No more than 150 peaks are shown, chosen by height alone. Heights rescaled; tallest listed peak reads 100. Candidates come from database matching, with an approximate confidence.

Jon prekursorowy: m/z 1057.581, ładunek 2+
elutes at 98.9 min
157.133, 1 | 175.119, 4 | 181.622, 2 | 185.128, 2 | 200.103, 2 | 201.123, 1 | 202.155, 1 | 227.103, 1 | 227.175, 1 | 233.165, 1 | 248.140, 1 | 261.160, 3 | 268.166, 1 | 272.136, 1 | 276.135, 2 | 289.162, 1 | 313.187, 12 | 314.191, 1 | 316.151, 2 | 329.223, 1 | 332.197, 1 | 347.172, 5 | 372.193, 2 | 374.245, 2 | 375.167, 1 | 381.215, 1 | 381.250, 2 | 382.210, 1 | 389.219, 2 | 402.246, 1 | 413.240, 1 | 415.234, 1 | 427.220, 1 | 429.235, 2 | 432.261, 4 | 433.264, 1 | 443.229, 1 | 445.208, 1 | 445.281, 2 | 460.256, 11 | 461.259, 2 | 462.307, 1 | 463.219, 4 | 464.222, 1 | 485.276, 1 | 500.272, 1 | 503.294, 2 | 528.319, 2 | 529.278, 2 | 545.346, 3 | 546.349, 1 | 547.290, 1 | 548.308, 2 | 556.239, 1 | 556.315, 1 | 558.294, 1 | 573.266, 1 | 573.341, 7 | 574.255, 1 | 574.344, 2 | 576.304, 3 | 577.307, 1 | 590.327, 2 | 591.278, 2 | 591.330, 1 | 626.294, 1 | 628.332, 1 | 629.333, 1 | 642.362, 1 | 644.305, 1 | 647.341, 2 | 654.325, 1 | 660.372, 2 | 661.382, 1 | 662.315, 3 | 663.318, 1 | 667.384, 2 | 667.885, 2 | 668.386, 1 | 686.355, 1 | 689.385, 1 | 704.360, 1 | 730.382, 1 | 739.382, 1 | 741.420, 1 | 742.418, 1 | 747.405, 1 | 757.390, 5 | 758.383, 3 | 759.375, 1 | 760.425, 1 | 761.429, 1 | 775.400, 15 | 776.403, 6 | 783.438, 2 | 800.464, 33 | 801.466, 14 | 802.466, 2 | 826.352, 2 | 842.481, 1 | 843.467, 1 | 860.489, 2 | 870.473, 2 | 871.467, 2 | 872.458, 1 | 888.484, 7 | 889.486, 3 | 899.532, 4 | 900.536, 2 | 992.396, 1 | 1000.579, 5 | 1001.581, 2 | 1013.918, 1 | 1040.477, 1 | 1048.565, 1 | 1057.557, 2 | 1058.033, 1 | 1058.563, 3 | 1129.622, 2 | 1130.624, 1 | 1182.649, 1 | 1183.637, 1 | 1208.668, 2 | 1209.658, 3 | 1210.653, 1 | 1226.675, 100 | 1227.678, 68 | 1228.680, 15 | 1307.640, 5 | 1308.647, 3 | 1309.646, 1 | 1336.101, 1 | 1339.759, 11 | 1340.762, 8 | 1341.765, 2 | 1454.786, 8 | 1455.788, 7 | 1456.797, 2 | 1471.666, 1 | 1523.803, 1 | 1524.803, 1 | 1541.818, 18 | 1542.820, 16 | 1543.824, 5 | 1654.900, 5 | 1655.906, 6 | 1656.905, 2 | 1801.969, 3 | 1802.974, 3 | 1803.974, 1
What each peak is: y_1 175.119; y_2 289.162; y_3 402.246; y_4 503.294; y_5 590.327; y_7 800.464; y_8 899.532; y_9 1000.579; y_10 1129.622; y_11 1226.675; y_12 1339.759; y_13 1454.786; y_14 1541.818; y_15 1654.900; y_16 1801.969; b_2 185.128; b_3 313.187; b_4 460.256; b_5 573.341; b_6 660.372; b_7 775.400; b_8 888.484; y_2-NH3 272.136; y_7-NH3 783.438; y_11-H2O 1208.668; y_11-NH3 1209.658; y_14-H2O 1523.803; b_4-NH3 443.229; b_5-NH3 556.315; b_6-H2O 642.362; b_7-H2O 757.390; b_8-H2O 870.473; a_2 157.133; a_4 432.261; a_5 545.346; a_7 747.405; a_8 860.489; p-H2O 2+ 1048.565; int AQ 200.103; int LS 201.123; int PE 227.103; int FL-CO 233.165; int QF-CO 248.140; int FL 261.160; int QF 276.135; int LSD 316.151; int AQF 347.172; int QFL 389.219; int PETV 427.220; int LSDI 429.235; int FLSD 463.219; b_3 isotope 314.191; a_4 isotope 433.264; b_4 isotope 461.259; int FLSD isotope 464.222; a_5 isotope 546.349; b_5 isotope 574.344; y_5 isotope 591.330; b_7 isotope 776.403; y_7 isotope 801.466; y_7 2nd isotope 802.466; b_8 isotope 889.486; y_8 isotope 900.536; y_9 isotope 1001.581; y_10 isotope 1130.624; y_11-NH3 isotope 1210.653; y_11 isotope 1227.678; y_11 2nd isotope 1228.680; y_12 isotope 1340.762; y_12 2nd isotope 1341.765; y_13 isotope 1455.788; y_13 2nd isotope 1456.797; y_14-H2O isotope 1524.803; y_14 isotope 1542.820; y_14 2nd isotope 1543.824; y_15 isotope 1655.906; y_15 2nd isotope 1656.905; y_16 isotope 1802.974; y_16 2nd isotope 1803.974
Leading candidate: IAQFLSDIPETVPLSTINR 0.99
Mods: none
Theoretical neutral mass: 2113.1419 Da
Matched intensity: 84%
Bonds covered: 16 of 18
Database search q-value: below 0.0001
Order not shown by the fragments: I1-A2, P13-L14

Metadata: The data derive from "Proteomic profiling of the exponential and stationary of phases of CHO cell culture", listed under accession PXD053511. Species of origin: Cricetulus griseus. Sample details: strain: CHO-K1GS (non-antibody producing); material: cell pellet; medium: CD FortiCHO with 4 mM L-glutamine; treatment: cycloheximide before harvest; dose: 100 µg/ml for 5 min; time: 96 h (exponential phase). The protease here was trypsin. MS/MS on Orbitrap Eclipse, fragmentation by HCD.